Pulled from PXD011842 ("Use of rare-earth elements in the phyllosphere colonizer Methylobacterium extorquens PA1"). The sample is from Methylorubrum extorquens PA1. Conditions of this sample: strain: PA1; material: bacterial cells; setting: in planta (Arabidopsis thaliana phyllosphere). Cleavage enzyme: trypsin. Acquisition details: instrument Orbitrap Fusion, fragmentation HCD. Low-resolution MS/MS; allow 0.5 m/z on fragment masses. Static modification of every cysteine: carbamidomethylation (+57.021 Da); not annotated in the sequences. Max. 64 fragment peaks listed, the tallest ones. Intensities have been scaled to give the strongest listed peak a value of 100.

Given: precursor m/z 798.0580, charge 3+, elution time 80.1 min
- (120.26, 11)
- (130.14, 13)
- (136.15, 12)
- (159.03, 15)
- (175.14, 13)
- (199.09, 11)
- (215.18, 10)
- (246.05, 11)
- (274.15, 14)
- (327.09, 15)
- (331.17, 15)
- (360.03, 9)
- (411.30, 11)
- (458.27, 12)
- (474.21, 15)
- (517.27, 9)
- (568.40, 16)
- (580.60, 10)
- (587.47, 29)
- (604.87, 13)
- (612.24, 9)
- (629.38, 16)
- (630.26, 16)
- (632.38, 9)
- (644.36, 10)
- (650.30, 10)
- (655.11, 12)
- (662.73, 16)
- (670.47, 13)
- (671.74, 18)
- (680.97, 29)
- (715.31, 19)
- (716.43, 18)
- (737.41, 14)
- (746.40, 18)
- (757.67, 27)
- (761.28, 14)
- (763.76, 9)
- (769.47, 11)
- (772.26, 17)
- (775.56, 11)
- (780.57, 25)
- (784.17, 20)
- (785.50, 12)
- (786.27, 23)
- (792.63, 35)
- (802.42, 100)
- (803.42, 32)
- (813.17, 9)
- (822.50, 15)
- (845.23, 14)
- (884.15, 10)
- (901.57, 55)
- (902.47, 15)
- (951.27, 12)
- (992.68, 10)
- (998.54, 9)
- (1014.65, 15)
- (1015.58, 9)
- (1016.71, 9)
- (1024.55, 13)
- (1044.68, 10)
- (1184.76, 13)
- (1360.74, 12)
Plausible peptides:
* WSADMALSGEQTTLVSQINNAR, 99%
Theoretical neutral mass: 2391.1489 Da
Mass error: +1.4 ppm
Intensity explained: 42%
Bond coverage: 10 of 21
Precursor neutral mass: 2391.152 Da
Stretches of unproven order: W1-S2, D4-L7, S8-T13, N19-A21
Ions assigned: y1 = 175.14; y2 or a2 = 246.05; b2 = 274.15; y4 = 474.21; y5 = 587.47; b6-H2O = 644.36; b13-H2O²⁺ = 680.97; y6 = 715.31; y13²⁺ or b14-H2O²⁺ = 737.41; b14²⁺ = 746.40; b7 = 775.56; y7-NH3 = 785.50; y7 = 802.42; y7 M+1 = 803.42; y8 = 901.57; y8 M+1 = 902.47; b18-H2O²⁺ = 951.27; y9 = 1014.65; y9 M+1 = 1015.58; y19²⁺ = 1024.55